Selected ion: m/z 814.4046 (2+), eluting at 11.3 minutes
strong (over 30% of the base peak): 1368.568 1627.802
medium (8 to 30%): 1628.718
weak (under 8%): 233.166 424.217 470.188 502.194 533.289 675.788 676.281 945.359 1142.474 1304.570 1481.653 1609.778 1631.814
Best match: KYLETETETLGSEK
Assignment confidence: uncertain
Measured neutral mass: 1626.795 Da
Ions assigned: 424.217 (b7-18(2+)), 533.289 (y5), 1627.802 (precursor)

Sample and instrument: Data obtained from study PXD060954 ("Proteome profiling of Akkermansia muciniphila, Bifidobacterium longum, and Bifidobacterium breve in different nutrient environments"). The origin of the sample is Akkermansia muciniphila ATCC BAA-835. Sample conditions: strain: ATCC BAA-835; treatment: monoculture; medium: BHI base medium; material: cell pellet; time: 24 h. Peptides were produced with trypsin as the protease. Acquisition instrument: timsTOF Pro.